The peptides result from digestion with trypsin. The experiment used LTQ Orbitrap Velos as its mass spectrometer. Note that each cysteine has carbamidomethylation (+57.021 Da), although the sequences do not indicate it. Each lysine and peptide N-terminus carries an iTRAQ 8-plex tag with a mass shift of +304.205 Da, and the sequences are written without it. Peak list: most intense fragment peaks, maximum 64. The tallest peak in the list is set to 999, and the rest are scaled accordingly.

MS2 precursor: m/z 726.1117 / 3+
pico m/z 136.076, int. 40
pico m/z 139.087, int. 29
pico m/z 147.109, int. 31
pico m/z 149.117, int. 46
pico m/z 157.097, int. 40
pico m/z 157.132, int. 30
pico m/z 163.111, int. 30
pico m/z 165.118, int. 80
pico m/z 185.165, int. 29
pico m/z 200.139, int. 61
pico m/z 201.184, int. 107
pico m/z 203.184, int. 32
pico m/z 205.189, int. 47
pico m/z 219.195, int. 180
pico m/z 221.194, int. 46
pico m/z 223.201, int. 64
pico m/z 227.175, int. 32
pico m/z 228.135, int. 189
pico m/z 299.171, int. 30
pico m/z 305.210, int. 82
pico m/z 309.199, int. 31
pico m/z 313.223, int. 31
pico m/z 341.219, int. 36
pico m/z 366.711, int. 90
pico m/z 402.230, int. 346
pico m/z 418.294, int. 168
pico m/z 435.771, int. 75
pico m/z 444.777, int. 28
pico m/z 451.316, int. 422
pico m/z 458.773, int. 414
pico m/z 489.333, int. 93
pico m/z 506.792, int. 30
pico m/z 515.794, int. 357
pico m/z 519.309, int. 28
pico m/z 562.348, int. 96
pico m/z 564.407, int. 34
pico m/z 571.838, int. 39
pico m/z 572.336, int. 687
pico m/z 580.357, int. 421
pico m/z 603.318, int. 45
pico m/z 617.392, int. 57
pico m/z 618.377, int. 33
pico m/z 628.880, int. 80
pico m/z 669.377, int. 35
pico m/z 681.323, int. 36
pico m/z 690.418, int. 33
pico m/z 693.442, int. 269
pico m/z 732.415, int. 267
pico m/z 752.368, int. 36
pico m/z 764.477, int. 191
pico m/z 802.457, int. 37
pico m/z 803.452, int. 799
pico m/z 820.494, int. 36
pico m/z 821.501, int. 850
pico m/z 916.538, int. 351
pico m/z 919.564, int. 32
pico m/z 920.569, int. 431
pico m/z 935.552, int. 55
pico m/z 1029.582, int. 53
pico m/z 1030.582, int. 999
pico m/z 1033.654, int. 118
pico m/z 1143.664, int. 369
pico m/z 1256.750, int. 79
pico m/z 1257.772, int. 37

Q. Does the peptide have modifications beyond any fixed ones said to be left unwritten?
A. No modifications to list.

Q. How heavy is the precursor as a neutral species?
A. Taking the proton mass 1.00728 off the m/z and then multiplying by 3 gives 2175.313 Da.

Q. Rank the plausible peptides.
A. LAGADAINLLVGALEK
Match confidence: 0.99

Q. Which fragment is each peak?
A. 1030.582 -> b8, 821.501 -> y5, 803.452 -> b6, 920.569 -> y6, 451.316 -> y1, 580.357 -> y2, 1143.664 -> b9, 916.538 -> b7, 693.442 -> y3, 732.415 -> b5, 764.477 -> y4, 228.135 -> IN internal, 418.294 -> b1, 1033.654 -> y7, 562.348 -> y2-H2O, 489.333 -> b2, 305.210 -> cleaved tag, 1256.750 -> b10, 200.139 -> IN-CO internal, 617.392 -> b4, 157.097 -> VG internal, 341.219 -> INL internal, 227.175 -> LL internal, 299.171 -> AIN internal

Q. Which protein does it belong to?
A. indole-3-glycerol-phosphate synthase (PHATRDRAFT_48186, B7G698), residues 838 to 853.

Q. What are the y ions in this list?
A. y1, y2, y3, y4, y5, y6 and y7.

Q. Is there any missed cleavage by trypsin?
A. There are none.

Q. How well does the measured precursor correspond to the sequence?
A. The mass error is +2.0 ppm, as the calculated m/z is 726.1102.